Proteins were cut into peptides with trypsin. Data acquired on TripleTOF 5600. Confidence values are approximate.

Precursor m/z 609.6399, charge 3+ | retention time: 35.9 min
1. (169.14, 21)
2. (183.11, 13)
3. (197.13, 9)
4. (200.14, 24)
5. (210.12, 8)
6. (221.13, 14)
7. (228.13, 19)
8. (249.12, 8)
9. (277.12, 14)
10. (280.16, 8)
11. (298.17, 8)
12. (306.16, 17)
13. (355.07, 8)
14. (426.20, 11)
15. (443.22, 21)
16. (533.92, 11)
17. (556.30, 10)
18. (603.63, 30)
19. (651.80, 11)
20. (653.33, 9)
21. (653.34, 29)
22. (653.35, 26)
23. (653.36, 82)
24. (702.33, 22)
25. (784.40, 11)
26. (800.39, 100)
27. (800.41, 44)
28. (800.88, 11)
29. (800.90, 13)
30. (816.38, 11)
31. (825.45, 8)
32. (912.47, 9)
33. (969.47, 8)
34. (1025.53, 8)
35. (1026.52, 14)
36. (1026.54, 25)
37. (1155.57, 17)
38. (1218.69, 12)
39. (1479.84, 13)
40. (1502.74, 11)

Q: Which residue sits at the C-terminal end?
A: Arginine, symbol R.

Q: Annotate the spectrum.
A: 306.16 -> y2 +MR, 443.22 -> y3 +H, 556.30 -> y4 +I, 653.35 -> y5 +P, 784.40 -> y6 +M, 969.47 -> y8 +GQ, 1026.52 -> y9 +G, 651.80 -> y11^2+ +FE, 702.33 -> y12^2+ +T, 1502.74 -> y13 +V, 800.39 -> y14^2+ +P, 228.13 -> b2 +QV, 210.12 -> b2-H2O, 200.14 -> a2, 603.63 -> prec-H2O^3+, 169.14 -> int. VP-CO, 197.13 -> int. VP, 249.12 -> int. TF, 277.12 -> int. FE, 280.16 -> int. PVT-H2O, 298.17 -> int. PVT

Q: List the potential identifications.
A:
* QVPVTFEGGQMPIHMR: firm, 99%